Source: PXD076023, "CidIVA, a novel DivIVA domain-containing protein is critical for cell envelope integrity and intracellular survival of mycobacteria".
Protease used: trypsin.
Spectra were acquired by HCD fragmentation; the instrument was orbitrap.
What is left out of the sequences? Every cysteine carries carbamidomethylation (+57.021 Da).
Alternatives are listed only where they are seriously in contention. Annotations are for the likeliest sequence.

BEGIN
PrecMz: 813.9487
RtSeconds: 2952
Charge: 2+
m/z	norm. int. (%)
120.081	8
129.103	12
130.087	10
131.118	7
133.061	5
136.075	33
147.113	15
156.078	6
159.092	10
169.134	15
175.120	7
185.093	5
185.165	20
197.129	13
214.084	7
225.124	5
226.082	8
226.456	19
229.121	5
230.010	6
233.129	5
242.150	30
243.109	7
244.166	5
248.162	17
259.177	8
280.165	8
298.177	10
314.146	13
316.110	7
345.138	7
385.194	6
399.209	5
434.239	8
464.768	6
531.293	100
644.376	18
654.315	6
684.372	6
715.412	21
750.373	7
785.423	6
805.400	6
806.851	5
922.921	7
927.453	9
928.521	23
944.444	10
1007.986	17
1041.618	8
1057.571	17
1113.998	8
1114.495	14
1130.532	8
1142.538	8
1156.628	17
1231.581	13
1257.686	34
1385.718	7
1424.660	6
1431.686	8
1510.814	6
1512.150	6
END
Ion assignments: 147.113 (y1+), 248.162 (y2+), 434.239 (y3+), 531.293 (y4+), 644.376 (y5+), 715.412 (y6+), 928.521 (y8+), 464.768 (y8++), 1041.618 (y9+), 1156.628 (y10+), 1257.686 (y11+), 1385.718 (y12+), 785.423 (y14++), 242.150 (b3+), 129.103 (y1-H2O+), 130.087 (y1-NH3+), 684.372 (y12-H2O++), 345.138 (int(QTD)), 159.092 (immonium W)
Assignment: GALQTDINVALPWTK (99%)
Modified residues: none; Calculated mass: 1625.8777 Da; Error: +3.2 ppm; Bond coverage: 12 of 14; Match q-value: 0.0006